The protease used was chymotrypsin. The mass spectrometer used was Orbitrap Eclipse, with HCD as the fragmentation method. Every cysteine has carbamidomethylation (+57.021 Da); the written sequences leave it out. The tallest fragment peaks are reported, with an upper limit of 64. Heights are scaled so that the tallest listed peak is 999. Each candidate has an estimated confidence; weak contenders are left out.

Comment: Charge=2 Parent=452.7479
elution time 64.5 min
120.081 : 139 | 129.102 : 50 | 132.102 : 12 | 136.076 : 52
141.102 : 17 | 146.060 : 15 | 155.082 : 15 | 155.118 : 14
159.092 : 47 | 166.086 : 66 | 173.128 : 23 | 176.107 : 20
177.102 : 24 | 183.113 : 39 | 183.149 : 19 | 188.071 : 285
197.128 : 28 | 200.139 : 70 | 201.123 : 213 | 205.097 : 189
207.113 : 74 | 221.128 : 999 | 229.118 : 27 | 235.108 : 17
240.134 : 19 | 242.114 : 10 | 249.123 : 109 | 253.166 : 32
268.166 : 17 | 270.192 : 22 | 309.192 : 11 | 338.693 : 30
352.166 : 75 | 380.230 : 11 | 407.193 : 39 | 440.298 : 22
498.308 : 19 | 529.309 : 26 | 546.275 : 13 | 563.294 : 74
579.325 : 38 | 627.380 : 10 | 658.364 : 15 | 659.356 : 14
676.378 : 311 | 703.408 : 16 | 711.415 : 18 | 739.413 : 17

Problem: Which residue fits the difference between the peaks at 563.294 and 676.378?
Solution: Difference 113.084, in line with leucine or isoleucine (L/I) (residue mass 113.084).

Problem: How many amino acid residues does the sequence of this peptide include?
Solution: The peptide is 8 residues long.

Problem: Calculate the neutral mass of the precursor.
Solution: 903.481 Da, obtained as 2 × (m/z − 1.00728).

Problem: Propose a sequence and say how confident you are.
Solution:
1. DLIRPGSF (99%)

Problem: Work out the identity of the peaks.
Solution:
mz,ion
166.086,y1
407.193,y4
563.294,y5
676.378,y6
338.693,y6(2+)
229.118,b2
498.308,b4
739.413,b7
235.108,y2-18
658.364,y6-18
659.356,y6-17
201.123,a2
711.415,a7
242.114,int. PGS
120.081,imm. F

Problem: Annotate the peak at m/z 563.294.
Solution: At m/z 563.294 the ion is y5, which denotes the last 5 residues (RPGSF), charge 1+.

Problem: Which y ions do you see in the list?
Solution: y1, y4, y5 and y6.

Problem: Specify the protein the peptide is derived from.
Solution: Leucine-rich repeat-containing protein 4B (LRRC4B, Q9NT99), residues 242 to 249.